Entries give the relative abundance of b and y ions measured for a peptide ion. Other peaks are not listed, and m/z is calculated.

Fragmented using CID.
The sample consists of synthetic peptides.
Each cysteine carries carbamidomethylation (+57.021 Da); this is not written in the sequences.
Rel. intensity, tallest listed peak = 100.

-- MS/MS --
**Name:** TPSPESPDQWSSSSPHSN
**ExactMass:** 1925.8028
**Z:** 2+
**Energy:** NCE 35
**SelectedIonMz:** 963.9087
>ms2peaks
x:286.1397 | RelativeIntensity:2 | label:b3; x:357.1517 | RelativeIntensity:9 | label:y3; x:383.1925 | RelativeIntensity:3 | label:b4; x:454.2045 | RelativeIntensity:33 | label:y4; x:512.2351 | RelativeIntensity:12 | label:b5; x:541.2365 | RelativeIntensity:11 | label:y5; x:558.7389 | RelativeIntensity:1 | label:y10^2+; x:599.2672 | RelativeIntensity:13 | label:b6; x:616.2523 | RelativeIntensity:1 | label:y11^2+; x:628.2686 | RelativeIntensity:12 | label:y6;
x:664.7787 | RelativeIntensity:5 | label:y12^2+; x:696.3199 | RelativeIntensity:1 | label:b7; x:708.2947 | RelativeIntensity:9 | label:y13^2+; x:715.3005 | RelativeIntensity:22 | label:y7; x:772.8160 | RelativeIntensity:1 | label:y14^2+; x:802.3326 | RelativeIntensity:46 | label:y8; x:811.3469 | RelativeIntensity:35 | label:b8; x:821.3424 | RelativeIntensity:100 | label:y15^2+; x:854.3659 | RelativeIntensity:48 | label:b16^2+; x:864.8585 | RelativeIntensity:71 | label:y16^2+;
x:897.8819 | RelativeIntensity:43 | label:b17^2+; x:913.3848 | RelativeIntensity:14 | label:y17^2+; x:939.4054 | RelativeIntensity:12 | label:b9; x:988.4119 | RelativeIntensity:30 | label:y9; x:1116.4705 | RelativeIntensity:23 | label:y10; x:1125.4847 | RelativeIntensity:17 | label:b10; x:1212.5167 | RelativeIntensity:9 | label:b11; x:1231.4974 | RelativeIntensity:5 | label:y11; x:1299.5488 | RelativeIntensity:6 | label:b12; x:1328.5502 | RelativeIntensity:68 | label:y12;
x:1386.5808 | RelativeIntensity:8 | label:b13; x:1415.5822 | RelativeIntensity:40 | label:y13; x:1473.6128 | RelativeIntensity:25 | label:b14; x:1544.6248 | RelativeIntensity:4 | label:y14; x:1570.6656 | RelativeIntensity:2 | label:b15; x:1641.6776 | RelativeIntensity:21 | label:y15; x:1707.7245 | RelativeIntensity:1 | label:b16; x:1728.7096 | RelativeIntensity:8 | label:y16; x:1794.7566 | RelativeIntensity:1 | label:b17; x:1825.7623 | RelativeIntensity:1 | label:y17

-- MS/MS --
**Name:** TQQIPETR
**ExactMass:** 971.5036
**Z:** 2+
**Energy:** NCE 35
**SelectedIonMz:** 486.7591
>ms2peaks
x:175.1190 | RelativeIntensity:1 | label:y1; x:230.1135 | RelativeIntensity:42 | label:b2; x:251.6346 | RelativeIntensity:1 | label:y4^2+; x:276.1666 | RelativeIntensity:1 | label:y2; x:308.1767 | RelativeIntensity:1 | label:y5^2+; x:358.1721 | RelativeIntensity:28 | label:b3; x:372.2060 | RelativeIntensity:2 | label:y6^2+; x:405.2092 | RelativeIntensity:2 | label:y3; x:436.2352 | RelativeIntensity:4 | label:y7^2+; x:471.2562 | RelativeIntensity:75 | label:b4;
x:502.2620 | RelativeIntensity:100 | label:y4; x:568.3090 | RelativeIntensity:1 | label:b5; x:615.3461 | RelativeIntensity:28 | label:y5; x:697.3515 | RelativeIntensity:1 | label:b6; x:743.4046 | RelativeIntensity:87 | label:y6; x:798.3992 | RelativeIntensity:1 | label:b7; x:871.4632 | RelativeIntensity:1 | label:y7

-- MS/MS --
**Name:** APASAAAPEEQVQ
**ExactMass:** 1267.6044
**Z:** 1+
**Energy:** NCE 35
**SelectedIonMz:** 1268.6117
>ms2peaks
x:374.2034 | RelativeIntensity:1 | label:y3; x:398.2034 | RelativeIntensity:1 | label:b5; x:469.2405 | RelativeIntensity:5 | label:b6; x:503.2460 | RelativeIntensity:1 | label:y4; x:540.2776 | RelativeIntensity:9 | label:b7; x:632.2886 | RelativeIntensity:1 | label:y5; x:637.3304 | RelativeIntensity:2 | label:b8; x:729.3414 | RelativeIntensity:100 | label:y6; x:766.3730 | RelativeIntensity:7 | label:b9; x:800.3785 | RelativeIntensity:28 | label:y7;
x:871.4156 | RelativeIntensity:8 | label:y8; x:895.4156 | RelativeIntensity:14 | label:b10; x:942.4527 | RelativeIntensity:3 | label:y9; x:1023.4742 | RelativeIntensity:25 | label:b11; x:1029.4847 | RelativeIntensity:7 | label:y10; x:1100.5219 | RelativeIntensity:4 | label:y11; x:1122.5426 | RelativeIntensity:80 | label:b12; x:1197.5746 | RelativeIntensity:4 | label:y12

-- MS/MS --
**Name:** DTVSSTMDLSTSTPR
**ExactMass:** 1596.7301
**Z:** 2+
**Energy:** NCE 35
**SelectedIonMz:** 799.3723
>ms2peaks
x:272.1717 | RelativeIntensity:46 | label:y2; x:316.1503 | RelativeIntensity:5 | label:b3; x:373.2194 | RelativeIntensity:78 | label:y3; x:403.1823 | RelativeIntensity:10 | label:b4; x:460.2514 | RelativeIntensity:32 | label:y4; x:490.2144 | RelativeIntensity:4 | label:b5; x:504.2449 | RelativeIntensity:1 | label:y9^2+; x:554.7688 | RelativeIntensity:2 | label:y10^2+; x:561.2991 | RelativeIntensity:60 | label:y5; x:591.2620 | RelativeIntensity:12 | label:b6;
x:641.8008 | RelativeIntensity:13 | label:y12^2+; x:648.3311 | RelativeIntensity:100 | label:y6; x:691.3350 | RelativeIntensity:39 | label:y13^2+; x:722.3026 | RelativeIntensity:14 | label:b7; x:741.8589 | RelativeIntensity:10 | label:y14^2+; x:761.4152 | RelativeIntensity:34 | label:y7; x:837.3295 | RelativeIntensity:19 | label:b8; x:876.4421 | RelativeIntensity:57 | label:y8; x:950.4135 | RelativeIntensity:42 | label:b9; x:1007.4826 | RelativeIntensity:53 | label:y9;
x:1037.4456 | RelativeIntensity:28 | label:b10; x:1108.5303 | RelativeIntensity:20 | label:y10; x:1138.4933 | RelativeIntensity:9 | label:b11; x:1195.5624 | RelativeIntensity:32 | label:y11; x:1225.5253 | RelativeIntensity:44 | label:b12; x:1282.5944 | RelativeIntensity:33 | label:y12; x:1326.5730 | RelativeIntensity:26 | label:b13; x:1381.6627 | RelativeIntensity:1 | label:y13; x:1423.6257 | RelativeIntensity:6 | label:b14